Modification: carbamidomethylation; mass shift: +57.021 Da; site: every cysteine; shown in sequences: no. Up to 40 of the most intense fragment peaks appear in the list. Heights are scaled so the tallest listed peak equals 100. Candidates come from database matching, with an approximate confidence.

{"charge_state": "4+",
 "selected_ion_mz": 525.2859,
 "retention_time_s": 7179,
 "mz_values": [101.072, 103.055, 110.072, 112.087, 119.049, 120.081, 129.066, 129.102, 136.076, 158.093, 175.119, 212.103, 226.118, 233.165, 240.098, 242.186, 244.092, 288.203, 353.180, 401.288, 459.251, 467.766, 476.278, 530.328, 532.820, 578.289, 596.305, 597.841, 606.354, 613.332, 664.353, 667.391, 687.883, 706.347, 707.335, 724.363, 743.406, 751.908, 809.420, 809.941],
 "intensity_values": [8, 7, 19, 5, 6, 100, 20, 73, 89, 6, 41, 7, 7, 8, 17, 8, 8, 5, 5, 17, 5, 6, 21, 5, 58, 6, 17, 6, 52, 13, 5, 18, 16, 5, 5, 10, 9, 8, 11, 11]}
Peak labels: y1 175.12, y2 288.20, y3 401.29, y4 530.33, y5 667.39, y7^2 476.28, y8^2 532.82, y9^2 606.35, y10^2 687.88, y11^2 751.91, y12^2 809.42, b2 240.10, b3 353.18, b5 596.31, b6 724.36, y1-NH3 158.09, y7-NH3^2 467.77, y9-NH3^2 597.84, y11-NH3^2 743.41, b5-H2O 578.29, b6-H2O 706.35, b6-NH3 707.34, a2 212.10, int. LK 242.19, int. DQ 244.09, imm Q 101.07, imm H 110.07, imm R-NH3 112.09, imm F 120.08, imm Y 136.08
Hits: {"(pyro)-QQLKDQYFLQRHELLR": "very strong"}
Modifications: cyclisation to pyroglutamate on the N-terminus; Formula: C95H148N28O26; Precursor error: +1.2 ppm; Bond coverage: 13 of 15; Measured neutral mass: 2097.114 Da; Residues the ladder does not order: Q1-Q2, Q10-R11

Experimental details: Source organism: Homo sapiens. Experimental condition: material: peripheral blood mononuclear cells; treatment: inflammatory stimulation; extract: cytoplasmic protein fraction; method: Q Exactive, shotgun LC-MS/MS. The proteins were cleaved with trypsin. Fragment ions were generated by HCD.